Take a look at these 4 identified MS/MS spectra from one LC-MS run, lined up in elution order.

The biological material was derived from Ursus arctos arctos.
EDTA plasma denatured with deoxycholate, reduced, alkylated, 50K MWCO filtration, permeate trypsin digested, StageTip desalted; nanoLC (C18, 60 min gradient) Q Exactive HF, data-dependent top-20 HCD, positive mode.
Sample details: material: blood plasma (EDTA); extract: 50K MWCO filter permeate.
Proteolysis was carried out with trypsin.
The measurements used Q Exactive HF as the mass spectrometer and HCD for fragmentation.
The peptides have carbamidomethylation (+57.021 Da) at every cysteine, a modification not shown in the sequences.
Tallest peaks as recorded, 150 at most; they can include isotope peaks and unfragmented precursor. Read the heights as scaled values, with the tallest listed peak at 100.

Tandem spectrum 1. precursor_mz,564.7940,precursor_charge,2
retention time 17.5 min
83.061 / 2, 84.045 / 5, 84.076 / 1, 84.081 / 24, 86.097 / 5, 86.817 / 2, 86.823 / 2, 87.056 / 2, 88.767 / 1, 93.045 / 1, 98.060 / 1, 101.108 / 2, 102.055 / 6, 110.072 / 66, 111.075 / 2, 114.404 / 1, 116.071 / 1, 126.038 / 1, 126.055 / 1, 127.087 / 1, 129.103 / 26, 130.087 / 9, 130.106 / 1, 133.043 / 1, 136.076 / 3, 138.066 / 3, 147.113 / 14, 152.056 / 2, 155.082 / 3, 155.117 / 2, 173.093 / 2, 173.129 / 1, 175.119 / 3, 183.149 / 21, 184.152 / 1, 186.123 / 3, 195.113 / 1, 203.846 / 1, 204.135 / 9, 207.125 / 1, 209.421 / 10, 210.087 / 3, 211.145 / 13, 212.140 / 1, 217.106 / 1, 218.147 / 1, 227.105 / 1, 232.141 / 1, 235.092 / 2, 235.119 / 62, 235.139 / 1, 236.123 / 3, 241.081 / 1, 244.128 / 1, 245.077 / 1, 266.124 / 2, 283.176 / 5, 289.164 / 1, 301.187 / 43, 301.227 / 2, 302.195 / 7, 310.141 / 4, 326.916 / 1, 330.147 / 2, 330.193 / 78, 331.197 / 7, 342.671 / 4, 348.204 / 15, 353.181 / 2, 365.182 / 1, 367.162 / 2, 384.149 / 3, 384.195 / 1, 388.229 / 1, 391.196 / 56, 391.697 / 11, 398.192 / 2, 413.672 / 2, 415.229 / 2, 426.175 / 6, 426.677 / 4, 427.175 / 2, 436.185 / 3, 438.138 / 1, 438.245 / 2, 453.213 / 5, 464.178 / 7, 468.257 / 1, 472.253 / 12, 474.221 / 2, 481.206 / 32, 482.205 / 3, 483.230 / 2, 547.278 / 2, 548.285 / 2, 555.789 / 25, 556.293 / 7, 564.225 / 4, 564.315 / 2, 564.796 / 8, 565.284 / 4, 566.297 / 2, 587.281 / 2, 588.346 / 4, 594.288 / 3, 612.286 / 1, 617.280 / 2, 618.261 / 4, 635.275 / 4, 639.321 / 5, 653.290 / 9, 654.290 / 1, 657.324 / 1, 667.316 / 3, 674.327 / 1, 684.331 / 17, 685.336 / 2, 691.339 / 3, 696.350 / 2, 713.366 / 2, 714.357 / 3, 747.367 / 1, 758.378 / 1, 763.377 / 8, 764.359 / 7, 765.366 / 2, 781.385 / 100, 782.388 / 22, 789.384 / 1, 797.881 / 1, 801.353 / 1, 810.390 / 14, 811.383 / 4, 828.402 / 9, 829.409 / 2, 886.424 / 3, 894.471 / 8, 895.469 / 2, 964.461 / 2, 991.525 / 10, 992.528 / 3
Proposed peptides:
#1 HPLPPDGNPGK [firm]
Bonds covered: 10 of 10
Order taken from the database: none
Peak annotations: y1 +K at 147.113, y2 +G at 204.135, y3 +P at 301.187, y4 +N at 415.229, y5 +G at 472.253, y6 +D at 587.281, y7 +P at 684.331, y7^2 at 342.671, y8 +P at 781.385, y8^2 at 391.196, y9 +L at 894.471, y10 +P at 991.525, b2 +HP at 235.119, b3 +L at 348.204, b7 at 714.357, b8 +N at 828.402, y1-H2O at 129.103, y1-NH3 at 130.087, y2-H2O at 186.123, y3-H2O at 283.176, y8-H2O at 763.377, y8-NH3 at 764.359, b2-H2O at 217.106, b3-H2O at 330.193, b6-H2O at 639.321, b7-H2O at 696.350, b8-H2O at 810.390, b8-NH3 at 811.383, b10-H2O at 964.461, b10-NH3^2 at 483.230, a2 at 207.125, p-H2O^2 at 555.789, p^2 at 564.796, internal PG-CO at 127.087, internal PG at 155.082, internal PL-CO at 183.149, internal PP at 195.113, internal PL at 211.145, internal PPD at 310.141, internal PPDG at 367.162, internal PDGN at 384.149, internal PPDGN at 481.206, K-NH3 immonium at 84.081, L/I immonium at 86.097, N immonium at 87.056, K immonium at 101.108, H immonium at 110.072, H immonium iso1 at 111.075, y1-H2O iso1 at 130.106, internal PL-CO iso1 at 184.152, b2 iso1 at 236.123, b3-H2O iso1 at 331.197, y8^2 iso1 at 391.697, internal PPDGN iso1 at 482.205, p-H2O^2 iso1 at 556.293, y7 iso1 at 685.336, y8-NH3 iso1 at 765.366, y8 iso1 at 782.388, b8 iso1 at 829.409, y9 iso1 at 895.469, y10 iso1 at 992.528

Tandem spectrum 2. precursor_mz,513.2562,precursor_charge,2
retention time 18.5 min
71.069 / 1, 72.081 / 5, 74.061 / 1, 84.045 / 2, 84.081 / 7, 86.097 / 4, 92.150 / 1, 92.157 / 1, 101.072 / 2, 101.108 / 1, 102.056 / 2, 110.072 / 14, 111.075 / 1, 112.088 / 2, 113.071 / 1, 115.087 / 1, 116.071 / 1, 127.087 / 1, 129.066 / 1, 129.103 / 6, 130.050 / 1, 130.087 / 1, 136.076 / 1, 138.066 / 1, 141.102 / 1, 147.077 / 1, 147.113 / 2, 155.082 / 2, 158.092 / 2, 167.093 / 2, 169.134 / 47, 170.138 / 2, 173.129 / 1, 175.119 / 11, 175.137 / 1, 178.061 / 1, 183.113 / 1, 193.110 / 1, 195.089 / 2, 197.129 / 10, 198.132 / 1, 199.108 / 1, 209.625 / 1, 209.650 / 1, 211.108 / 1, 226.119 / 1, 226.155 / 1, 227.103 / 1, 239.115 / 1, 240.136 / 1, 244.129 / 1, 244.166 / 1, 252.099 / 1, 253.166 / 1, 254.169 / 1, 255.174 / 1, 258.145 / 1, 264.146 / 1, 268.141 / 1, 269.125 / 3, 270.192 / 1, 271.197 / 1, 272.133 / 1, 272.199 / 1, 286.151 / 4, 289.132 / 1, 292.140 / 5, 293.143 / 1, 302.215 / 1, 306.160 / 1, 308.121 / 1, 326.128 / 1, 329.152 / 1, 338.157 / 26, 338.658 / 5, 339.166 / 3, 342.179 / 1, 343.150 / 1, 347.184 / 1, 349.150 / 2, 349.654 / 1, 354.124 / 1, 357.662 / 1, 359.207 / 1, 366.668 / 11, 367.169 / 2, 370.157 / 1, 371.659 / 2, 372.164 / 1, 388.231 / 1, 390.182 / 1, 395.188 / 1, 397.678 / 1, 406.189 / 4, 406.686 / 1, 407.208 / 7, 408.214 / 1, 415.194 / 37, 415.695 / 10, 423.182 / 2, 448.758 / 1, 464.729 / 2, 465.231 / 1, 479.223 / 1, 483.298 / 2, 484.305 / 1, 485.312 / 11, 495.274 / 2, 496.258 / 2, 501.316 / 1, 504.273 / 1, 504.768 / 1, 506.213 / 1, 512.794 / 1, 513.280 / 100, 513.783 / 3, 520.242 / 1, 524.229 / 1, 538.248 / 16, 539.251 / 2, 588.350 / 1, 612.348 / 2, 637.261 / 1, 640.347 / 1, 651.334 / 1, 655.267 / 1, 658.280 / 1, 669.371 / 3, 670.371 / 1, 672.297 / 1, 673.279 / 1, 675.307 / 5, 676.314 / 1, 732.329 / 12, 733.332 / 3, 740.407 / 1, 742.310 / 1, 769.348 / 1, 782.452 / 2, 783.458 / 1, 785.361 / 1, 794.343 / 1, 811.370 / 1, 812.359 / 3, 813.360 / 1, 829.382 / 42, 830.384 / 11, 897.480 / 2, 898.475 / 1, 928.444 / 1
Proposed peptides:
#1 PVPGHMTMR [firm]
Bonds covered: 8 of 8
Order taken from the database: none
Peak annotations: y1 +R at 175.119, y2 +M at 306.160, y3 +T at 407.208, y4 +M at 538.248, y5 +H at 675.307, y5^2 at 338.157, y6 +G at 732.329, y6^2 at 366.668, y7 +P at 829.382, y7^2 at 415.194, y8 +V at 928.444, y8^2 at 464.729, b2 +PV at 197.129, y1-NH3 at 158.092, y2-NH3 at 289.132, y3-NH3 at 390.182, y4-H2O at 520.242, y5-NH3 at 658.280, y5-H2O^2 at 329.152, y6-H2O^2 at 357.662, y7-H2O at 811.370, y7-NH3 at 812.359, y7-H2O^2 at 406.189, a2 at 169.134, internal PG-CO at 127.087, internal PG at 155.082, internal GH-CO at 167.093, internal GH at 195.089, internal PGH at 292.140, internal GHM at 326.128, internal HMT at 370.157, internal PGHM at 423.182, internal PGHMT at 524.229, internal PGHMTM at 655.267, V immonium at 72.081, T immonium at 74.061, H immonium at 110.072, R-NH3 immonium at 112.088, H immonium iso1 at 111.075, a2 iso1 at 170.138, b2 iso1 at 198.132, internal PGH iso1 at 293.143, y5^2 iso1 at 338.658, y6^2 iso1 at 367.169, y3 iso1 at 408.214, y7^2 iso1 at 415.695, y8^2 iso1 at 465.231, y4 iso1 at 539.251, y5 iso1 at 676.314, y6 iso1 at 733.332, y7-NH3 iso1 at 813.360, y7 iso1 at 830.384

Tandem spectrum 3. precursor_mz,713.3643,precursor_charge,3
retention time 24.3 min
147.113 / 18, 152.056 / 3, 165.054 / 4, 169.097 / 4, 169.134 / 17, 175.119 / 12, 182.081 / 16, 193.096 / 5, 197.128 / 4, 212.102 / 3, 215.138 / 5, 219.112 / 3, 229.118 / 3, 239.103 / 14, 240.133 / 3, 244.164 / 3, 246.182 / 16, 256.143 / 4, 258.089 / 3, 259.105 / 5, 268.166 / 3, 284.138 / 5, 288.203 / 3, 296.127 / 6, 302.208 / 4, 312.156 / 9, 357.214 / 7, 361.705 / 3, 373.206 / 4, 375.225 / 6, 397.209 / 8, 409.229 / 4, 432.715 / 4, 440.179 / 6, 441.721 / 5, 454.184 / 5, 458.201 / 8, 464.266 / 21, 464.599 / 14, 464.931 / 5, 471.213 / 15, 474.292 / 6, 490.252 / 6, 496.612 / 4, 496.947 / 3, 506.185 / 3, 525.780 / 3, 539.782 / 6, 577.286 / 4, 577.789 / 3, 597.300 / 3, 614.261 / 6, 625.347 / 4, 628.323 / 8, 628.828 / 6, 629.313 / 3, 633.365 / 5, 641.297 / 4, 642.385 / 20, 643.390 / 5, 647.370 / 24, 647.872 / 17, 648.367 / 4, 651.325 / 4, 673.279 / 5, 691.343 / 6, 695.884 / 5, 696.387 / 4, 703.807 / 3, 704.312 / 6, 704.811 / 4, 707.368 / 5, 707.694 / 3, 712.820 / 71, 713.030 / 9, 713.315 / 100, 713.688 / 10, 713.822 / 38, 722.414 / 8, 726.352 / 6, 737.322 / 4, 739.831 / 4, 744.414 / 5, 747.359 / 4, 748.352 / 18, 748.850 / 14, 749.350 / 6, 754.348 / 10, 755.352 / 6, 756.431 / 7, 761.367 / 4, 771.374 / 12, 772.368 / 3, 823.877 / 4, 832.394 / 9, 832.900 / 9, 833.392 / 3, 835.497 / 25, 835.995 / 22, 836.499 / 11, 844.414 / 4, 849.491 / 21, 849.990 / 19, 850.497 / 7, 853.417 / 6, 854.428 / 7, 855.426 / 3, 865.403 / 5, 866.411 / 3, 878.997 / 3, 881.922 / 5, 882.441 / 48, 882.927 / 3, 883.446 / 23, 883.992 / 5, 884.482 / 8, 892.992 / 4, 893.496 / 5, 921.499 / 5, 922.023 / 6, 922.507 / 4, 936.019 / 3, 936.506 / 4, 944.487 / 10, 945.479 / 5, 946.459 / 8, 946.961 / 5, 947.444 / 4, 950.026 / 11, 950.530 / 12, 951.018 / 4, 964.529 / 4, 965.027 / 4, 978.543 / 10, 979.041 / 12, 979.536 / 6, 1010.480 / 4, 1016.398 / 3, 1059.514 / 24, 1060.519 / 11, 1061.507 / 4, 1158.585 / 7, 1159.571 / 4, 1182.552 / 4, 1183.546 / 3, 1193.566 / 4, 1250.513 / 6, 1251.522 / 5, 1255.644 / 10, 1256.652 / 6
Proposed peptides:
#1 CPGRPWKPVN(deam)GMNPAVEVK at M+1 [good]
Bonds covered: 13 of 18
Order taken from the database: C1-P2, G3-R4, P5-W6, G11-M12, P14-A15
Peak annotations: y1 +K at 147.113, y2 +V at 246.182, y3 +E at 375.225, y4 +V at 474.292, y6 +PA at 642.385, y7 +N at 756.431, y9 +GM at 944.487, y10 +N(deam) at 1059.514, y11 +V at 1158.585, y12 +P at 1255.644, y12^2 at 628.323, b2 +CP at 258.089, b4 +GR at 471.213, b6 +PW at 754.348, b7 +K at 882.441, b7^2 at 441.721, b8^2 +P at 490.252, b9^2 +V at 539.782, b10^2 +N(deam) at 597.300, b13^2 +GMN at 748.352, b15^2 +PA at 832.394, b16^2 +V at 881.922, b17^2 +E at 946.459, y3-H2O at 357.214, b4-NH3 at 454.184, b6-NH3 at 737.322, b7-H2O^2 at 432.715, b13-NH3^2 at 739.831, b15-NH3^2 at 823.877, a6 at 726.352, p^3 at 713.030, internal PAV at 268.166, internal PVN(deam) at 312.156, internal PAVE at 397.209, internal PVN(deam)GMN at 614.261, internal PGRPWK at 722.414, y12^2 iso1 at 628.828, y6 iso1 at 643.390, b13^2 iso1 at 748.850, b13^2 iso2 at 749.350, b6 iso1 at 755.352, b15^2 iso1 at 832.900, b7 iso1 at 883.446, b17^2 iso1 at 946.961, y10 iso1 at 1060.519, y12 iso1 at 1256.652

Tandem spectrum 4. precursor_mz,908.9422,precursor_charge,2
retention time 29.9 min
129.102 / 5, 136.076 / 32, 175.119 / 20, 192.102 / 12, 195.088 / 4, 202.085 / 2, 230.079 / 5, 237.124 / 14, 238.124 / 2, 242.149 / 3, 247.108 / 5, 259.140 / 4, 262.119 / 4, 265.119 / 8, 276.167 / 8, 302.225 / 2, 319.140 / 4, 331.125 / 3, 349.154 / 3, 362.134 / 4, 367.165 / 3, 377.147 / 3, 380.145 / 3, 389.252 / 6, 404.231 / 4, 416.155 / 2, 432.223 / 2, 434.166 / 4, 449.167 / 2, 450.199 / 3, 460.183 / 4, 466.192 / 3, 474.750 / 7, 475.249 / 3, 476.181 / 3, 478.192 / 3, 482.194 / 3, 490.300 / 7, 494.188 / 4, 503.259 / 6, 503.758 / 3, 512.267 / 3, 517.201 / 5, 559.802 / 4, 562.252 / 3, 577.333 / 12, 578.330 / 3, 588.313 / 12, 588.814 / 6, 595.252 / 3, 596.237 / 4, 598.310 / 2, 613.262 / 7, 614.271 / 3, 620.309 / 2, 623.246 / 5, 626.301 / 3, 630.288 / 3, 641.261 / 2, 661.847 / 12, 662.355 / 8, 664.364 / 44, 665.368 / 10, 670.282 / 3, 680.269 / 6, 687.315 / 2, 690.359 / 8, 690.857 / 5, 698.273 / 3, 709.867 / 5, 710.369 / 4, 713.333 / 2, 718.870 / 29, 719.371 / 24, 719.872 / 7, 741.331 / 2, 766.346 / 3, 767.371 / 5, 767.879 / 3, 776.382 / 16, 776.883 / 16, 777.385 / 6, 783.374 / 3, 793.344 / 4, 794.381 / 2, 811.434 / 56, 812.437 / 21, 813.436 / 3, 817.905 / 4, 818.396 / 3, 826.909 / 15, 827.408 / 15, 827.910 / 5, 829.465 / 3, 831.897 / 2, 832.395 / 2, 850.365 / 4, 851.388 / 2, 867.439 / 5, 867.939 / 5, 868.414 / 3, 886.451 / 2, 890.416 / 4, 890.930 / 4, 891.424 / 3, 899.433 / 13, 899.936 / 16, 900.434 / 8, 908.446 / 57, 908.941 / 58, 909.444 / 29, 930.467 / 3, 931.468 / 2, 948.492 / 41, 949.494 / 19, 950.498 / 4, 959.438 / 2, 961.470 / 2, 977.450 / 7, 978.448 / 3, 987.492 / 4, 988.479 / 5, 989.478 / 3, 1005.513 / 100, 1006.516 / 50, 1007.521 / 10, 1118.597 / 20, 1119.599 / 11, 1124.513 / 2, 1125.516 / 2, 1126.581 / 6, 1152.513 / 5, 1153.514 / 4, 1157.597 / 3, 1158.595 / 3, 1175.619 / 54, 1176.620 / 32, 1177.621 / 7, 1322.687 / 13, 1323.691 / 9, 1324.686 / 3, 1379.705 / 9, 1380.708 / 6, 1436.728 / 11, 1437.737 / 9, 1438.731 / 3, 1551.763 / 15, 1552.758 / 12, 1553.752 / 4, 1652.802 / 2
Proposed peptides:
#1 YTDGGFGLGHFSSTLTR at M+1 [firm]
Bonds covered: 16 of 16
Order taken from the database: none
Peak annotations: y1 +R at 175.119, y2 +T at 276.167, y3 +L at 389.252, y4 +T at 490.300, y5 +S at 577.333, y6 +S at 664.364, y7 +F at 811.434, y8 +H at 948.492, y8^2 at 474.750, y9 +G at 1005.513, y9^2 at 503.259, y10 +L at 1118.597, y10^2 at 559.802, y11 +G at 1175.619, y11^2 at 588.313, y12 +F at 1322.687, y12^2 at 661.847, y13 +G at 1379.705, y13^2 at 690.359, y14 +G at 1436.728, y14^2 at 718.870, y15 +D at 1551.763, y15^2 at 776.382, y16 +T at 1652.802, y16^2 at 826.909, b2 +YT at 265.119, b3 +D at 380.145, b5 +GG at 494.188, b6 +F at 641.261, b7 +G at 698.273, b11 at 1152.513, y2-NH3 at 259.140, y9-NH3 at 988.479, y11-NH3 at 1158.595, y14-H2O^2 at 709.867, y15-H2O^2 at 767.371, y16-H2O^2 at 817.905, y16-NH3^2 at 818.396, b2-H2O at 247.108, b3-H2O at 362.134, b5-H2O at 476.181, b6-H2O at 623.246, b7-H2O at 680.269, a2 at 237.124, a5 at 466.192, a6 at 613.262, a7 at 670.282, a11 at 1124.513, p-H2O^2 at 899.433, internal GH at 195.088, internal DGG at 230.079, internal GGF at 262.119, internal GGFG at 319.140, internal TDGG at 331.125, internal DGGF at 377.147, Y immonium at 136.076, y8^2 iso1 at 475.249, y9^2 iso1 at 503.758, y11^2 iso1 at 588.814, a6 iso1 at 614.271, y12^2 iso1 at 662.355, y6 iso1 at 665.368, y13^2 iso1 at 690.857, y14-H2O^2 iso1 at 710.369, y14^2 iso1 at 719.371, y14^2 iso2 at 719.872, y15-H2O^2 iso1 at 767.879, y15^2 iso1 at 776.883, y15^2 iso2 at 777.385, y7 iso1 at 812.437, y7 iso2 at 813.436, y16^2 iso1 at 827.408, y16^2 iso2 at 827.910, p-H2O^2 iso1 at 899.936, p-H2O^2 iso2 at 900.434, y8 iso1 at 949.494, y8 iso2 at 950.498, y9-NH3 iso1 at 989.478, y9 iso1 at 1006.516, y9 iso2 at 1007.521, y10 iso1 at 1119.599, a11 iso1 at 1125.516, b11 iso1 at 1153.514, y11 iso1 at 1176.620, y11 iso2 at 1177.621, y12 iso1 at 1323.691, y12 iso2 at 1324.686, y13 iso1 at 1380.708, y14 iso1 at 1437.737, y14 iso2 at 1438.731, y15 iso1 at 1552.758, y15 iso2 at 1553.752